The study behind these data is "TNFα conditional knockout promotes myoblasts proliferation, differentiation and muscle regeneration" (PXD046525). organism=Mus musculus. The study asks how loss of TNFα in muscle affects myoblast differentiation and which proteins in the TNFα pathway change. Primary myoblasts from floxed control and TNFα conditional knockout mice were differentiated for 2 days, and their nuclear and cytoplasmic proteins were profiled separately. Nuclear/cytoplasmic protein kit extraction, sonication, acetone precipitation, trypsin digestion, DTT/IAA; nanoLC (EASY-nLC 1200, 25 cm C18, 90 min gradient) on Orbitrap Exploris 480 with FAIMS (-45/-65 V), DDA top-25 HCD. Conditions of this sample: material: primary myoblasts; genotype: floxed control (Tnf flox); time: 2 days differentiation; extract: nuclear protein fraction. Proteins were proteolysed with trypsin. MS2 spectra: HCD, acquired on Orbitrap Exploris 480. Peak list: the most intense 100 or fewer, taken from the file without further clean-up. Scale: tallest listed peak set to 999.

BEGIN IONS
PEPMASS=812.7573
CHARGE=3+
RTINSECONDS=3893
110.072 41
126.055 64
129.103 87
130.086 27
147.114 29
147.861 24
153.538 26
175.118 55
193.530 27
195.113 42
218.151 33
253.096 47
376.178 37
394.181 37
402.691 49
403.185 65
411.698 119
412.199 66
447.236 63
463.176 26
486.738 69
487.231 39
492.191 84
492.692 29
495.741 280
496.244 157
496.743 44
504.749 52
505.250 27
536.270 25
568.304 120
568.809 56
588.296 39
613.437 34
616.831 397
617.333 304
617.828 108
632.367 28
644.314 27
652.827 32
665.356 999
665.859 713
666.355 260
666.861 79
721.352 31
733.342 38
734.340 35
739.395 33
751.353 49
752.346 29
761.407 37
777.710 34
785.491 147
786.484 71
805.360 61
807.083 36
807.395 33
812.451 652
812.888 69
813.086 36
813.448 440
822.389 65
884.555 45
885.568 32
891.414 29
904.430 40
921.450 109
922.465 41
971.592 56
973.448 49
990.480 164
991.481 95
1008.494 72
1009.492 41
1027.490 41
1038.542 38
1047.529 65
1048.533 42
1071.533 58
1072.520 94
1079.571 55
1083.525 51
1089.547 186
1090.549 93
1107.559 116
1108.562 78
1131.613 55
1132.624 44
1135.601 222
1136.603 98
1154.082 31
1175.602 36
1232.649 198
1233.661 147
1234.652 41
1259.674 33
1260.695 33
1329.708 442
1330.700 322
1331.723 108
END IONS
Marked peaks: 110.072 [Imm-H] | 129.103 [y1-H2O] | 130.086 [y1-NH3] | 147.114 [y1] | 195.113 [int PP] | 218.151 [y2] | 376.178 [b6 2+] | 394.181 [b3] | 402.691 [b7-H2O 2+] | 403.185 [b7-NH3 2+] | 411.698 [b7 2+] | 412.199 [b7 2+ isotope] | 495.741 [b9-H2O 2+] | 496.244 [b9-H2O 2+ isotope] | 496.743 [b9-H2O 2+ 2nd isotope] | 504.749 [b9 2+] | 505.250 [b9 2+ isotope] | 568.304 [y11 2+] | 568.809 [y11 2+ isotope] | 616.831 [y12 2+] | 617.333 [y12 2+ isotope] | 665.356 [y13 2+] | 665.859 [y13 2+ isotope] | 666.355 [y13 2+ 2nd isotope] | 666.861 [y13 2+ 3rd isotope] | 733.342 [b6-H2O] | 734.340 [b6-H2O isotope] | 739.395 [y7] | 751.353 [b6] | 805.360 [b7-NH3] | 807.083 [parent-NH3 3+] | 822.389 [b7] | 904.430 [b8-NH3] | 921.450 [b8] | 990.480 [b9-H2O] | 991.481 [b9-H2O isotope] | 1008.494 [b9] | 1009.492 [b9 isotope] | 1038.542 [y10] | 1089.547 [b10-H2O] | 1090.549 [b10-H2O isotope] | 1107.559 [b10] | 1108.562 [b10 isotope] | 1135.601 [y11] | 1136.603 [y11 isotope] | 1232.649 [y12] | 1233.661 [y12 isotope] | 1329.708 [y13] | 1330.700 [y13 isotope]
Possible sequences:
- QQHQTQAVSVPPPGLESFSSLAK: 0.99
Elemental formula: C107H170N30O35
Monoisotopic mass: 2435.2445 Da
Bonds covered: 12 of 22
Neutral mass: 2435.250 Da
Order not shown by the fragments: Q1-H3, Q4-Q6, G14-E16, S17-L21